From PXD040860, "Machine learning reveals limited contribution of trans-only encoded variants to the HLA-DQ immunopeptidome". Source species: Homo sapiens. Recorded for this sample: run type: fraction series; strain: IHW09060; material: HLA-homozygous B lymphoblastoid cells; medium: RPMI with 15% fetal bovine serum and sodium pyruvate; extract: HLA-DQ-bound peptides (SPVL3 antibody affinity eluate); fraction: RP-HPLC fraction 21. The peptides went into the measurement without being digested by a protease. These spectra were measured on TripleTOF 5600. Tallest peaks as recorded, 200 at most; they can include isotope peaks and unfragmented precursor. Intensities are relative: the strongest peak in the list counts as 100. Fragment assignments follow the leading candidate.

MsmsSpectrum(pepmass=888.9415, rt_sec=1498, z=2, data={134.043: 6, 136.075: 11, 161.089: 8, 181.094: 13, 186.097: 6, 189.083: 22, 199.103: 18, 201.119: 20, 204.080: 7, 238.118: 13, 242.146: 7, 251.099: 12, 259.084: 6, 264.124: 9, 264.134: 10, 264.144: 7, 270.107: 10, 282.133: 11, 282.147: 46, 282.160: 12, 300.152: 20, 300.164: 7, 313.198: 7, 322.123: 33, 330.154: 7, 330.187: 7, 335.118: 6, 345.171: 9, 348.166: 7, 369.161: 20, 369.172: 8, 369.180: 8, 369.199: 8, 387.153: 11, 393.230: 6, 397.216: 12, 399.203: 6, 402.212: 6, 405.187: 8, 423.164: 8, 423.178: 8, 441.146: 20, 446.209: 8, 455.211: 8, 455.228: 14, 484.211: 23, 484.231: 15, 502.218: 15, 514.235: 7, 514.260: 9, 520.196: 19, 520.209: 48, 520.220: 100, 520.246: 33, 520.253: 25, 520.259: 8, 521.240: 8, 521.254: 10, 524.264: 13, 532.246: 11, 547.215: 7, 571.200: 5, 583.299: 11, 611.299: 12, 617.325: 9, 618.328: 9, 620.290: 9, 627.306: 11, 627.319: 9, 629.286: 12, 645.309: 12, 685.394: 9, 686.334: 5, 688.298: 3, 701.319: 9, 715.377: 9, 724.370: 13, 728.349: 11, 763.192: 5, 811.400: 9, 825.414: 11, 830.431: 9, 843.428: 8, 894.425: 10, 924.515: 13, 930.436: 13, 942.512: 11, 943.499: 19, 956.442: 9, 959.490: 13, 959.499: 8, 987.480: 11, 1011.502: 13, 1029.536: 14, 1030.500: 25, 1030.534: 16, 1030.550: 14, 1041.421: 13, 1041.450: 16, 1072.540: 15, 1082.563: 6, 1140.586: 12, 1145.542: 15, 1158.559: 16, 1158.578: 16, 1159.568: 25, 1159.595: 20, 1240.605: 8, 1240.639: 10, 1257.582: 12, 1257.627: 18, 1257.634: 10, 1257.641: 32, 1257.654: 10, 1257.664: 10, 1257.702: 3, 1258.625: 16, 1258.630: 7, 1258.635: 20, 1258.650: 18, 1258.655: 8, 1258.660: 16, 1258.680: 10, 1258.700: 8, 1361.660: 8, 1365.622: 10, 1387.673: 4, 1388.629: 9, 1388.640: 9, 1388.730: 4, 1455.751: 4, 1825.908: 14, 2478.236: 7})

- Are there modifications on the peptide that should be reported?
  No, none.

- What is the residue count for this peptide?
  Residues: 17.

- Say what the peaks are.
  y1 (134.043), immonium Y (136.075), b3-H2O (264.134), b3 (282.147), internal PTT (300.152), y3 (322.123), y4 (423.178), internal PPPY (455.228), y5-H2O (502.218), y5 (520.220), b5-H2O (524.264), internal PPYSS (532.246), b6-H2O (611.299), b6 (629.286), b8-H2O (811.400), b9 (930.436), b10-H2O (1011.502), b10 (1029.536), b10 iso1 (1030.534), b10 iso1 (1030.550), b11-H2O (1140.586), b11 (1158.559), b12 (1257.634), b14 (1455.751)

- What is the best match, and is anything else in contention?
    SPPPYSSITVEVPTTSD (0.99)

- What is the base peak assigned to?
  m/z 520.220 is identified as y5, representing the last 5 residues (PTTSD), charge 1+.

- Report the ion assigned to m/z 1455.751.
  m/z 1455.751 = b14; the first 14 residues (SPPPYSSITVEVPT), charge 1+.

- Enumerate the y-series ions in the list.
  y1, y3, y4 and y5.